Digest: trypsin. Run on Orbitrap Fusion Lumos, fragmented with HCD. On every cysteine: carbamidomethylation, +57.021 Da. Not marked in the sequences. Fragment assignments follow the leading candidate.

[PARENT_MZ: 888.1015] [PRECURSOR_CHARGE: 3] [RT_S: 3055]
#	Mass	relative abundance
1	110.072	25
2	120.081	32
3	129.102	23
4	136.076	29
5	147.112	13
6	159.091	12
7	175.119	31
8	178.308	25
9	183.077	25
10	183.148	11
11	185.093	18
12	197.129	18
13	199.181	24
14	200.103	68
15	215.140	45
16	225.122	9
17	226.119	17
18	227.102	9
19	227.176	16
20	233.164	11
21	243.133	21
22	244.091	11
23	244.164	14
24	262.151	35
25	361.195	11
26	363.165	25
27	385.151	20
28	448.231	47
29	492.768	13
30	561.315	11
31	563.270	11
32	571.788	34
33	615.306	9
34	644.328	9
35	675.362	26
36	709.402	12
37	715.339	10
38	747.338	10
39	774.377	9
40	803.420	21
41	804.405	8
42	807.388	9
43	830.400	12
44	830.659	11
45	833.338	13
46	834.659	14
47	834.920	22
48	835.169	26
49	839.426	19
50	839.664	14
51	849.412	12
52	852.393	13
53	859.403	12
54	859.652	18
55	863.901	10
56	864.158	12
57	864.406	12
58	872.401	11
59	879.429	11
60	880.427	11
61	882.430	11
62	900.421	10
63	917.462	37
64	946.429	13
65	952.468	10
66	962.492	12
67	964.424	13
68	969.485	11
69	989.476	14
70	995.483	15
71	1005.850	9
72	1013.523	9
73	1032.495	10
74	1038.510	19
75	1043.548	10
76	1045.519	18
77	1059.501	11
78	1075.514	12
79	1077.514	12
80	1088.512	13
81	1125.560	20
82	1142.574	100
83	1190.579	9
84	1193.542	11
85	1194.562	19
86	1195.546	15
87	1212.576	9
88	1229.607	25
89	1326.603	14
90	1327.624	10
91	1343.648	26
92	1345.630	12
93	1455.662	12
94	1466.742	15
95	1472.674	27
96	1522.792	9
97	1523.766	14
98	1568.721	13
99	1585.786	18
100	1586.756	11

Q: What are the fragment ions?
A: 175.119 -> y1 +R | 262.151 -> y2 +S | 448.231 -> y3 +W | 561.315 -> y4 +L | 675.362 -> y5 +N | 803.420 -> y6 +Q | 917.462 -> y7 +N | 1045.519 -> y8 +Q | 1142.574 -> y9 +P | 571.788 -> y9^2 | 1229.607 -> y10 +S | 615.306 -> y10^2 | 1343.648 -> y11 +N | 1472.674 -> y12 +E | 1585.786 -> y13 +L | 200.103 -> b2 +AQ | 363.165 -> b3 +Y | 1077.514 -> b11 | 563.270 -> y9-17^2 | 1212.576 -> y10-17 | 1455.662 -> y12-17 | 183.077 -> b2-17 | 833.338 -> b9-18 | 946.429 -> b10-18 | 1059.501 -> b11-18 | 882.430 -> precursor-17^3 | 185.093 -> internal SP | 197.129 -> internal TL-18 | 199.181 -> internal LL-28 | 215.140 -> internal TL | 225.122 -> internal LE-18 | 226.119 -> internal PQ | 227.176 -> internal LL | 243.133 -> internal LE | 244.091 -> internal EN | 136.076 -> immonium Y | 159.091 -> immonium W

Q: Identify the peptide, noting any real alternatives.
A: {"AQYAGDSGTLLLENSPQNQNLWSR": "secure, 99%"}